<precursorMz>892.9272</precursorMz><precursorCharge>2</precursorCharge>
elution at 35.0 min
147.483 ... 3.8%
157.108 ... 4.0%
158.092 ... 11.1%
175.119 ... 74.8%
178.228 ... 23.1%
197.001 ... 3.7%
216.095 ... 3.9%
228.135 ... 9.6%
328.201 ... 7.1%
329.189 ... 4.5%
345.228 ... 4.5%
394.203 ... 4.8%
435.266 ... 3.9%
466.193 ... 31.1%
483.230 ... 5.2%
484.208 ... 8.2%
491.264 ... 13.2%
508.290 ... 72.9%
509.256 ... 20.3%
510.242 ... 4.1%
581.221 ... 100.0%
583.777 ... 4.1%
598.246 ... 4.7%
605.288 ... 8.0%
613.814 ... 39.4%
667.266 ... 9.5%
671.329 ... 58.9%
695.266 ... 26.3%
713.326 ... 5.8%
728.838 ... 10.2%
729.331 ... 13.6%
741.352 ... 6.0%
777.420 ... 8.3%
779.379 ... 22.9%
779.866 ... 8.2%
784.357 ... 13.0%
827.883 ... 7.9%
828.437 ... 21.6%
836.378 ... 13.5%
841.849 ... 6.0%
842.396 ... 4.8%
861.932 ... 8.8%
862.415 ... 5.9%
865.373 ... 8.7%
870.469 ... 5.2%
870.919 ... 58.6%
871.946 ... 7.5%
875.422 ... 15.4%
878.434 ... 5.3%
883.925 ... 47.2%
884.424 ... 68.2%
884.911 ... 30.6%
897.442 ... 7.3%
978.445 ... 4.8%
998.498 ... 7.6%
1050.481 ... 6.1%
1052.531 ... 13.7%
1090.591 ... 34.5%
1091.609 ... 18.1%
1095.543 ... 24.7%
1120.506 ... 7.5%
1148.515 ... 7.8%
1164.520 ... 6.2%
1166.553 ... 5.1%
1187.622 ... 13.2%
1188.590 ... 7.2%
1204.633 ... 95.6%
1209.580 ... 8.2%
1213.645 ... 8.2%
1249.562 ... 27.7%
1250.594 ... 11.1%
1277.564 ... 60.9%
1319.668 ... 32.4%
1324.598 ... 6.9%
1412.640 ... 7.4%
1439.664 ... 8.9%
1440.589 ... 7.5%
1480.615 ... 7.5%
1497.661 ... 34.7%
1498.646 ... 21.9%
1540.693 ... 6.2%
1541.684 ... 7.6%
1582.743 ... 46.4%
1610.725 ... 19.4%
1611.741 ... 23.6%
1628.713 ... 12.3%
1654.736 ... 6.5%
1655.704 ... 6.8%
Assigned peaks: 175.119 y1+ | 345.228 y3+ | 508.290 y4+ | 1090.591 y10+ | 1204.633 y11+ | 1319.668 y12+ | 728.838 y13++ | 836.378 y15++ | 228.135 b2+ | 466.193 b4+ | 581.221 b5+ | 695.266 b6+ | 1148.515 b11+ | 1277.564 b12+ | 1497.661 b14+ | 1610.725 b15+ | 157.108 y1-H2O+ | 158.092 y1-NH3+ | 328.201 y3-NH3+ | 491.264 y4-NH3+ | 1187.622 y11-NH3+ | 1439.664 y13-NH3+ | 1540.693 y14-NH3+ | 1654.736 y15-NH3+ | 827.883 y15-NH3++ | 1480.615 b14-NH3+ | 667.266 a6+ | 1582.743 a15+ | 883.925 parent-H2O++ | 884.424 parent-NH3++ | 1541.684 y14-NH3+ isotope | 1611.741 b15+ isotope
Possible identities:
1. INTDDNPTIAAEYGIR with a sodium ion in place of a proton (+21.982 Da) (unlocalised) | 0.90
Protein match: Thioredoxin (trxA, P50254) | Neutral mass: 1783.840 Da

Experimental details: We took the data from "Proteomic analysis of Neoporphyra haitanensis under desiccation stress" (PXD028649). Sample: Pyropia haitanensis. Recorded for this sample: material: thalli; treatment: hydrated (control). The digesting enzyme was trypsin. Spectra were acquired by HCD fragmentation; the instrument was Orbitrap Fusion Lumos.